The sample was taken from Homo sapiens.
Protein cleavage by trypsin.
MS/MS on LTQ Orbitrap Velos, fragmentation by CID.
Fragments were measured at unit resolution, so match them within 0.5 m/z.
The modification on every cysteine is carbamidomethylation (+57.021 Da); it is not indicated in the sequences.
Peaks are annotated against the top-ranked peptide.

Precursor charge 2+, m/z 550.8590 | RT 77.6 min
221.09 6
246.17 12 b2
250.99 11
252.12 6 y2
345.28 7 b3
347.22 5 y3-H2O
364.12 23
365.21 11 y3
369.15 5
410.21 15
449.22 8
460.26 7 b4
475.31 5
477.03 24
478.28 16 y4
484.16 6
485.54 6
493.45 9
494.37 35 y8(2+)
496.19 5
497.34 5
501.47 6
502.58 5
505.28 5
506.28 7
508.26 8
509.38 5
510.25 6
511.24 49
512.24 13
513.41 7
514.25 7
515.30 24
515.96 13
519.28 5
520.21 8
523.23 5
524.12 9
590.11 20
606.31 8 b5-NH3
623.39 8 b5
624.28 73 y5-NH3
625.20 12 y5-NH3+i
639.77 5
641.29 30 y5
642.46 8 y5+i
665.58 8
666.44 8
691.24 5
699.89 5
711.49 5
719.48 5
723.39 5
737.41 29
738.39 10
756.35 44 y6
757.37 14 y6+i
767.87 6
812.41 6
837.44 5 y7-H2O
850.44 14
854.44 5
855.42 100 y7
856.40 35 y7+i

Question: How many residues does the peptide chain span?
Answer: 9 residues in total.

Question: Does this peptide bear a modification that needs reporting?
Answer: Yes, the peptide has a SILAC label on K2 and a heavy SILAC label on R9.

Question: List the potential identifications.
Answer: LK[Label:2H(4)]VDYLIAR[Label:13C(6)] (0.99)

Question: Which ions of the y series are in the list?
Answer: y2, y3, y4, y5, y6, y7 and y8.

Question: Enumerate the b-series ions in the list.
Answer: b2, b3, b4 and b5.

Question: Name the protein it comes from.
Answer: Rapamycin-insensitive companion of mTOR (RICTOR, Q6R327), residues 123 to 131.

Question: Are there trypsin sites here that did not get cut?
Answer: None were missed.